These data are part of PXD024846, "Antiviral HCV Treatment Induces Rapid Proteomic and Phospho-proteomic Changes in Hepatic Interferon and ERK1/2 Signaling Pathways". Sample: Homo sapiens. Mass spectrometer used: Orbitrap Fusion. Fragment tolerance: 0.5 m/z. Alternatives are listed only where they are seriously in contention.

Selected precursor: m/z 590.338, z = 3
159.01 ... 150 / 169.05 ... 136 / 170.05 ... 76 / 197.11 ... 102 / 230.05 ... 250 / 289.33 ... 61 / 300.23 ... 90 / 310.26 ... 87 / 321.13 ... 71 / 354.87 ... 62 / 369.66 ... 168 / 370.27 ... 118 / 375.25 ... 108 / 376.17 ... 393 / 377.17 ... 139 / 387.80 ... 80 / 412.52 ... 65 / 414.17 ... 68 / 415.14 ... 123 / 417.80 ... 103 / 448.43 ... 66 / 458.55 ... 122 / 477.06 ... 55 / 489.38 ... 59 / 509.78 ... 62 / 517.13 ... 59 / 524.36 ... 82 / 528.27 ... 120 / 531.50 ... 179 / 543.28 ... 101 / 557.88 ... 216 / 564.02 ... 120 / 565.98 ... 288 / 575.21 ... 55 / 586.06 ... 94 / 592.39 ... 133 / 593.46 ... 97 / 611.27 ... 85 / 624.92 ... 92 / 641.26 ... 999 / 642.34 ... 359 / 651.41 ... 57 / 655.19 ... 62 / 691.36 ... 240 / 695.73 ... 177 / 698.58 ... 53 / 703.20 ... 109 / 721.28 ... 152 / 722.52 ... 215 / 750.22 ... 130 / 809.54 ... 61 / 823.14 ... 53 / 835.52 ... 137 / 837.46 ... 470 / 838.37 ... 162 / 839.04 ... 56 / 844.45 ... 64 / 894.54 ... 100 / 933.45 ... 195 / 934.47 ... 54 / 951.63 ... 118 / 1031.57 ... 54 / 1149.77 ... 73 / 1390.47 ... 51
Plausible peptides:
#1 (tmt)-QGLLPVLES(ph)FK(tmt), secure, 99%
PTMs: a TMT 6/10/11-plex tag on the N-terminus, phosphorylation on S9 and a TMT 6/10/11-plex tag on K11 | Matched intensity: 45% | Backbone bonds with an ion: 6 of 10 | Organism: Homo sapiens | Residues the ladder does not order: Q1-G2, L7-F10
Fragment matches: 376.17 is y1+, 1031.57 is y6+, 415.14 is b2+, 528.27 is b3+, 641.26 is b4+, 321.13 is b4++, 369.66 is b5++, 837.46 is b6+, 721.28 is y4-H3PO4+, 417.80 is y5-H3PO4++, 933.45 is y6-H3PO4+, 531.50 is b8-H2O++, 557.88 is prec-H3PO4+++, 377.17 is y1+ isotope, 642.34 is b4+ isotope, 838.37 is b6+ isotope, 934.47 is y6-H3PO4+ isotope